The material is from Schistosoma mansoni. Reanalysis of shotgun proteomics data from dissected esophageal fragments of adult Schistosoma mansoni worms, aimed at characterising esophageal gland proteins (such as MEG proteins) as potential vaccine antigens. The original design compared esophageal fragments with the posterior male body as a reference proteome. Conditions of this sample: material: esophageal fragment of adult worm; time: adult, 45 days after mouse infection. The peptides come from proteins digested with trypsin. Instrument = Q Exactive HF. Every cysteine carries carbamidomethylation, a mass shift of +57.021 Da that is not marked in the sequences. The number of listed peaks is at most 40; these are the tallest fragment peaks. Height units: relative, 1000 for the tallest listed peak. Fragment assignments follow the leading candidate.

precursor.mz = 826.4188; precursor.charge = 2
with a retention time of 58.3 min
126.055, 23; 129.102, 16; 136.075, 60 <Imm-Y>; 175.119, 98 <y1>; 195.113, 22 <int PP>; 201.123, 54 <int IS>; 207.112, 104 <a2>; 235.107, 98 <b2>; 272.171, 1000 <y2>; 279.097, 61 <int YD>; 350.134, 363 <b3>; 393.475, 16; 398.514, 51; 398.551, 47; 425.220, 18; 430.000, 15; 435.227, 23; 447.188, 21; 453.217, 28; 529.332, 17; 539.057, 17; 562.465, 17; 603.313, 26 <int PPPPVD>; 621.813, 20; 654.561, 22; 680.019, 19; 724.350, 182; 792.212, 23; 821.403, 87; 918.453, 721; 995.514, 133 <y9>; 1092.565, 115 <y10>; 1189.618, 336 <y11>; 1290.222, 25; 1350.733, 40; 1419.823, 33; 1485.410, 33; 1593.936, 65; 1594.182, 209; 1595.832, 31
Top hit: AYDIPPPPVDISDPR
Probability: 0.99
Modifications: none; Formula: C75H114N18O24; Bond coverage: 7 of 14; Protein: 2,3-bisphosphoglycerate-dependent phosphoglycerate mutase (Smp_096760, G4VJD5); Order taken from the database: A1-Y2, P7-D13